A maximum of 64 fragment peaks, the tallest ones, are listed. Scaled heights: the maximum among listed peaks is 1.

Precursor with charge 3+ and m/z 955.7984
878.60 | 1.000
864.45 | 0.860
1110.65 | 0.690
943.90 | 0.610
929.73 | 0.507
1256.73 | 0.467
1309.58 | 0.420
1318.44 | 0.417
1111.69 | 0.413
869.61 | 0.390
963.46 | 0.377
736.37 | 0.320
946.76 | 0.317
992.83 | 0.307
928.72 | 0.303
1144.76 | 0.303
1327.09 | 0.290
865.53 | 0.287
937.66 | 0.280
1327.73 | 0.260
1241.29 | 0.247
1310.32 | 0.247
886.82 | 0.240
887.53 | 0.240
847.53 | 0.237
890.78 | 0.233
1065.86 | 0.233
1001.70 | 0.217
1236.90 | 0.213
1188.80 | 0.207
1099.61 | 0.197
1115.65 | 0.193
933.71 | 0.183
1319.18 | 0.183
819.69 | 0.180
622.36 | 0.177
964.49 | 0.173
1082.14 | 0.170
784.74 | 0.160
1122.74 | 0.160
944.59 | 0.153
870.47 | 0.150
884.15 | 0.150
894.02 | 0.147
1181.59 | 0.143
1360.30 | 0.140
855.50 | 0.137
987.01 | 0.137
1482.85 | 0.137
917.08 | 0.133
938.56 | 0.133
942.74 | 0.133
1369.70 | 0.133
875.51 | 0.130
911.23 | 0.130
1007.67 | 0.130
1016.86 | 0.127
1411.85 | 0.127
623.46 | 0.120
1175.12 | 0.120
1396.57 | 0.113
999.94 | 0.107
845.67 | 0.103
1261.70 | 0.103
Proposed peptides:
1. VIGN[+0.9840]SGDKVDIELNDNAFVQNSASETK - 0.55
2. VIGNSGDKVDIELN[+0.9840]DNAFVQNSASETK - 0.20
3. VIGNSGDKVDIELNDN[+0.9840]AFVQNSASETK - 0.15
Labelled peaks (top candidate): b17^2+ at 878.60; y8 at 864.45; y10 at 1110.65; b25^2+ at 1309.58; b17-H2O^2+ at 869.61; y9 at 963.46; y7 at 736.37; y25^2+ at 1327.09; y8 iso1 at 865.53; y23^2+ at 1241.29; b20^2+ at 1065.86; b19^2+ at 1001.70; b11 at 1099.61; y15^2+ at 819.69; y6 at 622.36; y9 iso1 at 964.49; b21^2+ at 1122.74; y16^2+ at 884.15; y11 at 1181.59; b26^2+ at 1360.30

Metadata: Species listed for the study: Bathymodiolus thermophilus and Bathymodiolus azoricus. The proteins had been digested by trypsin. Fragment tolerance: 0.5 m/z.